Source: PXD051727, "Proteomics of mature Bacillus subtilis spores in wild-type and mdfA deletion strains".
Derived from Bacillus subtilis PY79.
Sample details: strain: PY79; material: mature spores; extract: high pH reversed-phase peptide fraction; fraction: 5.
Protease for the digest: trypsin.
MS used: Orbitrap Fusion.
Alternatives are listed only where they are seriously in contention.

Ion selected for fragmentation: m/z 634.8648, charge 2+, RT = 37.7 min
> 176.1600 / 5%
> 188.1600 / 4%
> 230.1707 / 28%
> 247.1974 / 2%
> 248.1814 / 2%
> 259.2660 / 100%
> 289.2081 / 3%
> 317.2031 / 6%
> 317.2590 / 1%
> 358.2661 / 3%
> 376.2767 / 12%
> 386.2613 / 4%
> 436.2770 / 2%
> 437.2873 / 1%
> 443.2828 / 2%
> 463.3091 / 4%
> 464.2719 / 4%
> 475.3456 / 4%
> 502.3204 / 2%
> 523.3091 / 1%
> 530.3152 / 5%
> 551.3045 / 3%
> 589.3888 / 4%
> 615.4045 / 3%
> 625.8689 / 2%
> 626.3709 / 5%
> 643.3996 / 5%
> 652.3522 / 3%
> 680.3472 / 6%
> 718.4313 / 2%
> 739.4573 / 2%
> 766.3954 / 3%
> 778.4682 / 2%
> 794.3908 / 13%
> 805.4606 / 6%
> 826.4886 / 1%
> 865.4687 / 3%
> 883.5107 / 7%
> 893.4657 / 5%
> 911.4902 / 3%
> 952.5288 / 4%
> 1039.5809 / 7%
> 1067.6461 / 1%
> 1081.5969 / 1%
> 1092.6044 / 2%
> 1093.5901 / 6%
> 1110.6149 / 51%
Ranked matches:
- [TMT6plex]-SFSENVK[TMT6plex] [99%]
Mods: a TMT 6/10/11-plex tag on the N-terminus and a TMT 6/10/11-plex tag on K7
Formula: C51[13C]8H95N11[15N]2O17
Backbone bonds with an ion: 6 of 6
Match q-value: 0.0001
Order taken from the database: none
Peak labels: 230.17 = tag ion, 289.21 = a1, 317.20 = b1, 358.27 = y1-H2O, 376.28 = y1, 436.28 = a2, 464.27 = b2, 475.35 = y2, 523.31 = a3, 551.30 = b3, 589.39 = y3, 625.87 = precursor-H2O++, 652.35 = a4, 680.35 = b4, 718.43 = y4, 766.40 = a5, 794.39 = b5, 805.46 = y5, 865.47 = a6, 893.47 = b6, 952.53 = y6